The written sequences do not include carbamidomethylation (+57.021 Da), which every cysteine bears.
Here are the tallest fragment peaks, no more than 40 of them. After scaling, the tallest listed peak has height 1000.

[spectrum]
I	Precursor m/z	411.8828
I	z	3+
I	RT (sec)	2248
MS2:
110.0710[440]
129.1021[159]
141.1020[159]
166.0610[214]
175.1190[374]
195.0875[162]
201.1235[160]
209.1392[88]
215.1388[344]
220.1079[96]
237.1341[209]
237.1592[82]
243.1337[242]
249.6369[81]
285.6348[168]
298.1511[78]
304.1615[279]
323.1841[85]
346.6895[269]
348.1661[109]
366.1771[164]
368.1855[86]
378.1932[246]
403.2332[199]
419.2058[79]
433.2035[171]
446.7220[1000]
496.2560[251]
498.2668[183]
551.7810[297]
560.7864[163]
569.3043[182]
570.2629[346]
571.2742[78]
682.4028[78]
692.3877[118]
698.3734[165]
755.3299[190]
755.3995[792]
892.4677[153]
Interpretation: IEVHGKHEER
Chance of being right: 0.99
Modified residues: none
Calculated mass: 1232.6262 Da
Matched intensity: 54%
Neutral mass: 1232.627 Da
Residues the ladder does not order: I1-E2, G5-K6
Ions assigned: 446.7220 y7++, 110.0710 imm(H), 175.1190 y1, 570.2629 y4, 215.1388 a2, 304.1615 y2, 496.2560 y8++, 378.1932 y6++, 243.1337 b2, 237.1341 internal VH, 433.2035 y3, 285.6348 y4++, 366.1771 internal EVH, 195.0875 internal HG, 348.1661 internal EVH-H2O, 209.1392 internal VH-CO, 323.1841 internal HGK, 298.1511 y7+++

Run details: The sample originates from Homo sapiens. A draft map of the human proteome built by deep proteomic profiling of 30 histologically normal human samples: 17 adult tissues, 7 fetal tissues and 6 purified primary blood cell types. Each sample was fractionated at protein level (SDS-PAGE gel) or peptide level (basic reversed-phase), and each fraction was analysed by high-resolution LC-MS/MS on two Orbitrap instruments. Ions fragmented via HCD.